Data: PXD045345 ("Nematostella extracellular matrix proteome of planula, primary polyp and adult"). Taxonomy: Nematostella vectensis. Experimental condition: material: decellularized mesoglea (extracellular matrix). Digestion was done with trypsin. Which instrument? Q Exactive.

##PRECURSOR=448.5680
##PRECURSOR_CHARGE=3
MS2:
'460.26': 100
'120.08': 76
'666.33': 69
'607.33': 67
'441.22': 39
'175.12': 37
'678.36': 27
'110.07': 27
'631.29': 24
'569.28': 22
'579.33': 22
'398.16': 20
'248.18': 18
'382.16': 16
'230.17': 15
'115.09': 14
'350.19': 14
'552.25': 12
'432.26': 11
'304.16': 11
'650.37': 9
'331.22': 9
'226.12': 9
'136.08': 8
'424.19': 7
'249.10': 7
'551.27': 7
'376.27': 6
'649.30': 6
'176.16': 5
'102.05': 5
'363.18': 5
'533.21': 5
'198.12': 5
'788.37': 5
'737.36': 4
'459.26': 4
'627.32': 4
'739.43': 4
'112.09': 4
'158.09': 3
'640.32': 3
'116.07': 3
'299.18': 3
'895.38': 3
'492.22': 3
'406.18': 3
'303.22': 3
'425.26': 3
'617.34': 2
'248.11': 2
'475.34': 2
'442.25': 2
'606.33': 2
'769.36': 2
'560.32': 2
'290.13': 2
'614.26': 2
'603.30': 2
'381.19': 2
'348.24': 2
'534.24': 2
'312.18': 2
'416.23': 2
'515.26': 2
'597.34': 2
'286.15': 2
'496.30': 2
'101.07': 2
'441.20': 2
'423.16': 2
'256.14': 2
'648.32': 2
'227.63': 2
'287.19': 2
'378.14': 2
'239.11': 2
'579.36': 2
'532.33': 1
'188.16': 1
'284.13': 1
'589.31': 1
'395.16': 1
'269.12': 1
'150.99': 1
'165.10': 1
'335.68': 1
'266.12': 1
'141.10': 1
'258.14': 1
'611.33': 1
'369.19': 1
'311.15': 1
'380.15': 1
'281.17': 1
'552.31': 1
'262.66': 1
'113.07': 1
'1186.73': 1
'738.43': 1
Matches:
1) (tmt)-TEFAPQHQ(deam)R [secure, 99%]
Elemental formula: C56[13C]4H91N16[15N]O18
Calculated monoisotopic mass: 1342.6833 Da
Mass error: -0.8 ppm
Backbone bonds with an ion: 8 of 8
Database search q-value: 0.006
Source protein: Uncharacterized protein (NEMVEDRAFT_v1g243450, A7S7W7)
Species: Nematostella vectensis
Neutral mass: 1342.682 Da
Stretches of unproven order: none
Assignments: Q immonium at 101.07; E immonium at 102.05; H immonium at 110.07; R-17 immonium at 112.09; F immonium at 120.08; y1-17 at 158.09; y1 at 175.12; int(PQ-28) at 198.12; int(PQ) at 226.12; intact tag at 230.17; int(QH) at 266.12; y2-18 at 286.15; a1 at 303.22; y2 at 304.16; b1 at 331.22; int(PQH) at 363.18; y6^2+ at 369.19; int(QHQ(deam)) at 395.16; y3-17 at 424.19; a2 at 432.26; y3 at 441.22; b2-18 at 442.25; b2 at 460.26; int(PQHQ(deam)) at 492.22; y4-18 at 551.27; y4-17 at 552.25; y4 at 569.28; a3 at 579.33; b3-18 at 589.31; b3 at 607.33; y5-17 at 649.30; a4 at 650.37; y5 at 666.33; b4 at 678.36; y6 at 737.36